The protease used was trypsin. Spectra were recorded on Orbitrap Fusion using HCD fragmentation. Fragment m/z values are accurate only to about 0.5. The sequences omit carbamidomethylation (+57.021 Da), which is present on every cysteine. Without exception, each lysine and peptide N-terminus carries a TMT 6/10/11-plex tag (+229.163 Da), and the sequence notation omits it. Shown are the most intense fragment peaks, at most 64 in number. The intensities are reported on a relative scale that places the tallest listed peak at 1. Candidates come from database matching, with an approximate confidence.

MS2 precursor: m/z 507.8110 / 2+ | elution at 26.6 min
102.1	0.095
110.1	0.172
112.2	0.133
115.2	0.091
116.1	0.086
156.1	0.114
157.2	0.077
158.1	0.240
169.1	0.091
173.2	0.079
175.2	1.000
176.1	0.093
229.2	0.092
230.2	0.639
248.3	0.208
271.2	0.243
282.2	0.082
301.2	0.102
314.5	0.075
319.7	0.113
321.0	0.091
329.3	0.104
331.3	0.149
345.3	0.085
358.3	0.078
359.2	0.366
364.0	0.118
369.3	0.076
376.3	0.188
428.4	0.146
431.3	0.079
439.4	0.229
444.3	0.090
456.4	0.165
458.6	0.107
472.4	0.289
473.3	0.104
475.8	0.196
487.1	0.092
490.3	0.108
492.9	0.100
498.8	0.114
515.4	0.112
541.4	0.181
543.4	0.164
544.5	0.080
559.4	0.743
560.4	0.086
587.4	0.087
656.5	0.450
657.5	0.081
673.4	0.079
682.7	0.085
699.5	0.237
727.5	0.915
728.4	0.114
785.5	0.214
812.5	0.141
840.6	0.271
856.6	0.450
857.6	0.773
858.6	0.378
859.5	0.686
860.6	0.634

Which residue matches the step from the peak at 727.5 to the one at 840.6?
Difference 113.1, in line with leucine or isoleucine (L/I) (residue mass 113.1).

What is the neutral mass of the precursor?
In daltons, 1013.607, from (m/z − 1.00728) × 2.

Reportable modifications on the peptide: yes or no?
No, there is none to report.

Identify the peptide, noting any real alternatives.
ELSPALR
Estimated confidence: probable, 85%
Next best: PTLDALR (unlikely, 10%)
More than one sequence is compatible with the scan.

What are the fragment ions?
175.2 is y1; 727.5 is b5; 559.4 is b3; 656.5 is y6; 359.2 is y3 or b1; 472.4 is b2; 840.6 is b6; 271.2 is y2-17; 158.1 is y1-17; 699.5 is a5; 541.4 is b3-18; 456.4 is y4; 543.4 is y5; 331.3 is a1; 812.5 is a6; 728.4 is b5+i; 498.8 is p-18(2+); 473.3 is b2+i; 444.3 is a2; 560.4 is b3+i; 657.5 is y6+i; 544.5 is y5+i

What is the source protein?
Midasin (MDN1, Q9NU22), residues 1531 to 1537.

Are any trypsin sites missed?
None present.

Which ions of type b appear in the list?
b2, b3, b5 and b6.